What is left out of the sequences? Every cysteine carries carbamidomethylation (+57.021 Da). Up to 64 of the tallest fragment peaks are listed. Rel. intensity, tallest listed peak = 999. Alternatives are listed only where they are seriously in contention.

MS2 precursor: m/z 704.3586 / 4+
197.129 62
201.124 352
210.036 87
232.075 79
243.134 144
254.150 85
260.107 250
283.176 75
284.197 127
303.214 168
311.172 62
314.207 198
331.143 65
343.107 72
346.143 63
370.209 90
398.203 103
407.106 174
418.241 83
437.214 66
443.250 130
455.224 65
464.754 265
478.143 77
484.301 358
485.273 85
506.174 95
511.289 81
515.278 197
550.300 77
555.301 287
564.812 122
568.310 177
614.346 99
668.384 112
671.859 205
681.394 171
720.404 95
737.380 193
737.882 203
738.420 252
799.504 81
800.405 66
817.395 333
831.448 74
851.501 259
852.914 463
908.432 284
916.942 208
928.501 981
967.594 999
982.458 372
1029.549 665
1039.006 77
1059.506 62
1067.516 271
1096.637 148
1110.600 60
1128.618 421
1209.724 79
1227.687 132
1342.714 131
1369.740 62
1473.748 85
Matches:
  AVLSGGPVGIMQACMDVVTPYIHDRK 0.99
Modifications: only the fixed ones
Formula: C122H200N34O36S3
Intensity explained: 73%
Neutral mass: 2813.405 Da
Interpreted peaks: 303.214: y2 +RK, 418.241: y3 +D, 555.301: y4 +H, 668.384: y5 +I, 831.448: y6 +Y, 928.501: y7 +P, 464.754: y7^2, 1029.549: y8 +T, 515.278: y8^2, 1128.618: y9 +V, 564.812: y9^2, 1227.687: y10 +V, 614.346: y10^2, 1342.714: y11 +D, 671.859: y11^2, 1473.748: y12 +M, 737.380: y12^2, 817.395: y13^2 +C, 852.914: y14^2 +A, 916.942: y15^2 +Q, 982.458: y16^2 +M, 1039.006: y17^2 +I, 1067.516: y18^2 +G, 284.197: b3 +AVL, 485.273: b6 +SGG, 681.394: b8 +PV, 738.420: b9 +G, 851.501: b10 +I, 1110.600: b12 +MQ, 908.432: y15-17^2, 720.404: b9-18, 197.129: int. PV, 201.124: int. LS, 232.075: int. AC, 254.150: int. GPV, 260.107: int. MQ, 311.172: int. GGPV, 331.143: int. MQA, 346.143: int. MDV, 407.106: int. CMD, 478.143: int. ACMD, 506.174: int. CMDV, 737.882: y12^2 13C

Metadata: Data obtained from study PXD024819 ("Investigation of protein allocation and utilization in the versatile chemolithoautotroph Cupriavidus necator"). The sample was prepared from Cupriavidus necator H16. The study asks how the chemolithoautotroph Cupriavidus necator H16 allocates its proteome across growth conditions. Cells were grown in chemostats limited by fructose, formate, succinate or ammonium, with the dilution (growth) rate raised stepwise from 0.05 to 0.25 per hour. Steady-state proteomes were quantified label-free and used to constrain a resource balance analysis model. Recorded for this sample: strain: H16 (DSM 428); genome: GCA_000009285.2; material: whole cells; setting: chemostat steady state; medium: minimal medium, ammonium limitation (fructose carbon source); dilution rate: 0.25 per hour. The protease here was trypsin. The spectra come from Q Exactive HF, and fragmentation was by HCD.